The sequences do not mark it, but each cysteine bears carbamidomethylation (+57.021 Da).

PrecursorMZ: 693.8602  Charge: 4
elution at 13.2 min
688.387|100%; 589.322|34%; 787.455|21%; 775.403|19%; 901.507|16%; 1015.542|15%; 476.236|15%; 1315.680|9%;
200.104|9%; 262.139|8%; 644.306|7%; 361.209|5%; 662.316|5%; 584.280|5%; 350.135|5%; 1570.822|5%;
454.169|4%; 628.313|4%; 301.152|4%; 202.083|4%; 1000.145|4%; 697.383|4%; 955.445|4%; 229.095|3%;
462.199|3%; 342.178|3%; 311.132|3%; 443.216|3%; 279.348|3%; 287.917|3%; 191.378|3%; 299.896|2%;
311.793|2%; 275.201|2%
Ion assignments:
y2: 262.139
y3: 361.209
y4: 476.236
y5: 589.322
y6: 688.387
y7: 787.455
y8: 901.507
y9: 1015.542
y12: 1315.680
b2: 200.104
b4: 462.199
b6: 662.316
b7: 775.403
b6-H2O: 644.306
int(SN): 202.083
int(NN): 229.095
int(VSN): 301.152
int(NNL): 342.178
int(FDS): 350.135
int(LDVD): 443.216
Sequence: AQFDSLIGNANNLVSNVNNVVLDVDK [near certain, 99%]
Mods: none
Chemical formula: C119H194N34O42
Theoretical neutral mass: 2771.4090 Da
Mass error: +1.0 ppm
Share of listed intensity explained: 86%
Bond coverage: 13 of 25
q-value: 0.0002
Source protein: MCE family protein (F7218_03135, A0A7K1P076)
Protein positions: 192-217
Taxon: Helicobacter pylori
Observed mass: 2771.412 Da

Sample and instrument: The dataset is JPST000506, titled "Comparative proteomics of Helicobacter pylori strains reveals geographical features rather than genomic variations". Sample details: organism: Helicobacter pylori. Protease: trypsin.